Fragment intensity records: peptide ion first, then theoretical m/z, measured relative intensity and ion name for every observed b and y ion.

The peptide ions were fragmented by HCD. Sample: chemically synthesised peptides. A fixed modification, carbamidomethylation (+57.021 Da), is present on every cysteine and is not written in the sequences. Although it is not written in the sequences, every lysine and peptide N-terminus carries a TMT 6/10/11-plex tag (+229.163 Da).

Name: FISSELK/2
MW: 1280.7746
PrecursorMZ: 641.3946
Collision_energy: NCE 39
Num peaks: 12
376.276 54 y_1
377.239 100 b_1
489.360 41 y_2
490.323 49 b_2
577.355 18 b_3
618.402 16 y_3
664.387 11 b_4
705.434 23 y_4
792.466 69 y_5
793.429 40 b_5
905.551 26 y_6
906.513 19 b_6

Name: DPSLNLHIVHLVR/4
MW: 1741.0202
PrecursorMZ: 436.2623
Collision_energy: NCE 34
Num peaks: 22
175.119 23 y_1
262.669 14 y_4++
274.187 19 y_2
291.852 8 y_7+++
345.197 76 b_1
368.745 7 y_6++
387.271 31 y_3
437.275 61 y_7++
442.250 25 b_2
493.817 14 y_8++
503.780 15 b_7++
524.330 33 y_4
529.282 100 b_3
550.838 20 y_9++
560.322 6 b_8++
607.380 10 y_10++
623.399 71 y_5
642.366 23 b_4
736.483 62 y_6
756.409 19 b_5
869.493 11 b_6
873.542 17 y_7

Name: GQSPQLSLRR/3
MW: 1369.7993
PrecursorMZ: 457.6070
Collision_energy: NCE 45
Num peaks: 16
175.119 100 y_1
266.172 2 y_4++
287.192 41 b_1
322.714 2 y_5++
331.220 3 y_2
386.743 2 y_6++
415.250 85 b_2
435.269 6 y_7++
478.785 3 y_8++
502.282 92 b_3
531.336 7 y_4
599.335 9 b_4
644.420 4 y_5
727.394 12 b_5
772.479 2 y_6
869.532 3 y_7

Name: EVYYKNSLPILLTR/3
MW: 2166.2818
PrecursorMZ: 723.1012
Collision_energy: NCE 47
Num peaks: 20
175.119 65 y_1
276.167 14 y_2
359.213 100 b_1
389.251 9 y_3
458.281 58 b_2
502.335 11 y_4
571.337 20 b_5++
615.419 4 y_5
621.345 36 b_3
628.358 24 b_6++
671.874 41 b_7++
692.448 2 y_10++
712.472 26 y_6
728.416 18 b_8++
773.980 2 y_11++
784.408 12 b_4
825.556 5 y_7
833.484 1 b_10++
912.588 6 y_8
1026.631 6 y_9

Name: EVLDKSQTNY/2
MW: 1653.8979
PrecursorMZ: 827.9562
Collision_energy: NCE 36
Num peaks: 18
182.081 1 y_1
296.124 3 y_2
359.213 80 b_1
458.281 49 b_2
522.329 17 b_5++
565.845 19 b_6++
571.365 29 b_3
629.874 35 b_7++
680.398 18 b_8++
686.392 100 b_4
737.419 31 b_9++
969.520 35 y_6
1043.650 3 b_5
1084.547 13 y_7
1130.682 3 b_6
1197.631 12 y_8
1258.741 2 b_7
1296.700 11 y_9

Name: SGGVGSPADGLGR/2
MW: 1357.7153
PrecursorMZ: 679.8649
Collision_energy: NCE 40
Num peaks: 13
175.119 35 y_1
232.140 8 y_2
317.202 12 b_1
345.224 4 y_3
374.224 9 b_2
402.246 100 y_4
431.245 30 b_3
517.273 3 y_5
530.314 16 b_4
587.335 27 b_5
588.310 1 y_6
674.367 25 b_6
685.363 6 y_7

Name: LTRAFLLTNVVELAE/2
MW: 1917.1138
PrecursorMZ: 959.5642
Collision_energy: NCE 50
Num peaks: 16
148.060 51 y_1
219.098 29 y_2
343.254 50 b_1
444.302 26 b_2
522.842 52 b_7++
573.366 52 b_8++
600.403 20 b_3
630.387 100 b_9++
671.440 9 b_4
679.922 5 b_10++
729.456 4 b_11++
818.509 16 b_5
931.593 21 b_6
1044.677 9 b_7
1145.724 9 b_8
1259.767 27 b_9